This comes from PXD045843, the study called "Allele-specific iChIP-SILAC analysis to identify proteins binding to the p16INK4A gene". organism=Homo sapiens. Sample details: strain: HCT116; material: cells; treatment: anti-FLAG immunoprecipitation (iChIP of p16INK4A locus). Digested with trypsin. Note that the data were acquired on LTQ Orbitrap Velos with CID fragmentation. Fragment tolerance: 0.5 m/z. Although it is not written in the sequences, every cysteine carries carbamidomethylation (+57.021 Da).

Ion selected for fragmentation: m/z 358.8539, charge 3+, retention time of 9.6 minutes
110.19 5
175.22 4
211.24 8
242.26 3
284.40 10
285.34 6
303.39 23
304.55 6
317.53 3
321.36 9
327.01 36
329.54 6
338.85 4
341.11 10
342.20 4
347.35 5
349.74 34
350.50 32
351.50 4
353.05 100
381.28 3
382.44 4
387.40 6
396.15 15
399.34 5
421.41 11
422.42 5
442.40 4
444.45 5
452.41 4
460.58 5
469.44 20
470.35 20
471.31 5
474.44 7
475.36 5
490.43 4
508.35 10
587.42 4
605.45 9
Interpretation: HFNAPSHVR[Label:13C(6)15N(4)] (prob. 0.99)
PTMs: a heavy SILAC label on R9
Molecular formula: C41[13C]6H69N13[15N]4O12
Monoisotopic mass: 1073.5394 Da
Share of listed intensity explained: 54%
Backbone bonds with an ion: 5 of 8
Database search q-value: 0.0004
From protein: Ribosomal protein uL24-like (RPL26L1, Q9UNX3)
Location: 18-26
Organism: Homo sapiens
Measured neutral mass: 1073.540 Da
Residues the ladder does not order: F2-N3, H7-R9
Peaks accounted for: {"211.24": "y3^2", "284.40": "y2 or b5^2", "303.39": "y5^2", "338.85": "y6^2", "353.05": "precursor-18^3", "381.28": "b3-18", "396.15": "y7^2 or b7^2", "399.34": "b3", "421.41": "y3", "469.44": "y8^2", "470.35": "b4", "471.31": "b4+i", "490.43": "y4-18", "508.35": "y4", "587.42": "y5-18", "605.45": "y5"}